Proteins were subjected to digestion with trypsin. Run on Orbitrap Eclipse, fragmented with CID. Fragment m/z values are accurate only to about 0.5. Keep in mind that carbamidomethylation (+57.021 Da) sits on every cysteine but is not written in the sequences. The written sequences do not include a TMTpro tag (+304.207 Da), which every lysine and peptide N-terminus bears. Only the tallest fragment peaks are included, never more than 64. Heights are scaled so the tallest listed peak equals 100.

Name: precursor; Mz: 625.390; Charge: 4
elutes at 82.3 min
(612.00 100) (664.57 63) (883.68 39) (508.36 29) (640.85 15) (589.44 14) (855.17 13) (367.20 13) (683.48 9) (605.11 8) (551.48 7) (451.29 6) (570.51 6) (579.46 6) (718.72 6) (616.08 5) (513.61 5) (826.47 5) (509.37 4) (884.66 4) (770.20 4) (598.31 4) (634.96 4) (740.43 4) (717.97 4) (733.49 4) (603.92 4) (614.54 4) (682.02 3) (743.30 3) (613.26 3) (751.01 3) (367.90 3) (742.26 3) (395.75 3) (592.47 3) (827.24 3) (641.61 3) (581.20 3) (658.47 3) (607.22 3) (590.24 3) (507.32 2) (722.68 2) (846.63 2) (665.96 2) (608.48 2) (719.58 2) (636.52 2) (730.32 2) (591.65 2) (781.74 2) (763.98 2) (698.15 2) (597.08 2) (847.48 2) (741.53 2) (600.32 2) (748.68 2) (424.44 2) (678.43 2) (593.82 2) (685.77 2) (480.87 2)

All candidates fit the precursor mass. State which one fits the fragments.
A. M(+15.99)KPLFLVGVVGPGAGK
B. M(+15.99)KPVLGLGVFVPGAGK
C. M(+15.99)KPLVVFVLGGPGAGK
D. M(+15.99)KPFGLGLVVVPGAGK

Chosen: C (M(+15.99)KPLVVFVLGGPGAGK). Ion matches (b and y): 11 for A, 11 for B, 18 for C and 12 for D.

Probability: 0.99
Peak labels: 367.20 y5++, 451.29 y1, 508.36 y2, 509.37 y2 isotope, 579.46 y3, 636.52 y4, 683.48 y15+++, 733.49 y5, 855.17 b10++, 883.68 b11++